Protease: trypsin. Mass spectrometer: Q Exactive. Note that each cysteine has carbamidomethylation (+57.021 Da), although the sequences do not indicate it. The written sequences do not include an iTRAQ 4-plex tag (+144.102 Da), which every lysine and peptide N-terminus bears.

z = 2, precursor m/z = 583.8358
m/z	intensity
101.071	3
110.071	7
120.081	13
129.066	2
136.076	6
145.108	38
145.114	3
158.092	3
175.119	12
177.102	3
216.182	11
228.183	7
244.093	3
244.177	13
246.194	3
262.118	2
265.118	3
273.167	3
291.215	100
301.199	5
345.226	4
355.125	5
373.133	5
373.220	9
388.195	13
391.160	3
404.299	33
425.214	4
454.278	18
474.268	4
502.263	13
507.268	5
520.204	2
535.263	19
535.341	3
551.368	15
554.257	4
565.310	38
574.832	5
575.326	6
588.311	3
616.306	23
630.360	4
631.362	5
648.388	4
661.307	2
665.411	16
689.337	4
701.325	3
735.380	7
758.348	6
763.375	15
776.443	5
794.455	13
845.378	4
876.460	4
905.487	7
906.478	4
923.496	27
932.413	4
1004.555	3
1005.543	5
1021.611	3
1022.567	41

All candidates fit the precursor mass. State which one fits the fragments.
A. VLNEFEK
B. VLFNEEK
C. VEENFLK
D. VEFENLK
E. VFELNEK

Option C, VEENFLK. Matched b and y ions by option: 4 for A, 4 for B, 12 for C, 8 for D and 4 for E.

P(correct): 0.99
What each peak is: [(291.215, "y_1"), (404.299, "y_2"), (551.368, "y_3"), (665.411, "y_4"), (794.455, "y_5"), (923.496, "y_6"), (244.177, "b_1"), (373.220, "b_2"), (502.263, "b_3"), (616.306, "b_4"), (763.375, "b_5"), (876.460, "b_6"), (648.388, "y_4-NH3"), (776.443, "y_5-H2O"), (905.487, "y_6-H2O"), (906.478, "y_6-NH3"), (216.182, "a_1"), (345.226, "a_2"), (474.268, "a_3"), (588.311, "a_4"), (735.380, "a_5"), (574.832, "p-H2O^2"), (575.326, "p-NH3^2"), (244.093, "int EN"), (262.118, "int NF"), (355.125, "int EEN-H2O"), (373.133, "int EEN"), (391.160, "int ENF"), (520.204, "int EENF"), (120.081, "imm F"), (145.108, "whole tag")]